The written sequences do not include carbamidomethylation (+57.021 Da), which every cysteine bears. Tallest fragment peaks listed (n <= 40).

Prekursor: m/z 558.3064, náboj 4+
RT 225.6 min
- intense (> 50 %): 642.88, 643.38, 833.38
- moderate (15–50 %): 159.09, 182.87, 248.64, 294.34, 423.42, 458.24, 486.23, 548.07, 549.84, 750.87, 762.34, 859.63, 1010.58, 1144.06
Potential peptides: {"RDVDFEAIWGAVRDIVLQK": "fairly confident"}
PTMs: none | Precursor mass error: +2.6 ppm | Bond coverage: 5 of 18 | From protein: Uricase (Uox, P25688) | Species: Mus musculus | Precursor neutral mass: 2229.196 Da | Order not shown by the fragments: R1-D4, F5-E6, G10-K19
Ions assigned:
ion	m/z
W immonium	159.09
a4	458.24
b4	486.23
y10++	549.84
y11++	642.88
y11++ 13C	643.38
b6	762.34
b7	833.38

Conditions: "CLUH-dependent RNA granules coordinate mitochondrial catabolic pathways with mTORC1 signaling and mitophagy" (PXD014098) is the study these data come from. The sample derives from Mus musculus. Digestion enzyme: trypsin. Fragmentation by HCD; spectra measured on Q Exactive.